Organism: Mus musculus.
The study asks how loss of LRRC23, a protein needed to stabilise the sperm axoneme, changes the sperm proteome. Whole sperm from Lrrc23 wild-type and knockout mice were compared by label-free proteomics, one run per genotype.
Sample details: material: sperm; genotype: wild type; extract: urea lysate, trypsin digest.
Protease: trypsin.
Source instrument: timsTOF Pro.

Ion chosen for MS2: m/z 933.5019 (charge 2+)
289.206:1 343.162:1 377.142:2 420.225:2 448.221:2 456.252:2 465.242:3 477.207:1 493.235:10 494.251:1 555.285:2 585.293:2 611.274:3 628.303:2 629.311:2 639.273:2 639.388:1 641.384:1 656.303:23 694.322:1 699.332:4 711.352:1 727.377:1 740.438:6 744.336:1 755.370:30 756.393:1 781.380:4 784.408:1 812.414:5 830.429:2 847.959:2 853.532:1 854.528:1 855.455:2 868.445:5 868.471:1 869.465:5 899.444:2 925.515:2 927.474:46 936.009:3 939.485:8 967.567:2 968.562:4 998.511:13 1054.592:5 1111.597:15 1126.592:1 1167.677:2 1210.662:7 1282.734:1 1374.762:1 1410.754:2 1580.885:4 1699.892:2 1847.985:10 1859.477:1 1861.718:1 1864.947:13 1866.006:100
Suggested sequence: (+57.02)-VEGLENLSNLTTLHLR [low]
Labelled peaks:
1866.006  prec
740.438  y6
1054.592  y9
812.414  b7
1580.885  y14
699.332  b6
1167.677  y10
1410.754  y12
855.455  y15²⁺
967.567  y8
456.252  b4
585.293  b5
899.444  b8
639.388  y5
343.162  b3
853.532  y7
1126.592  b10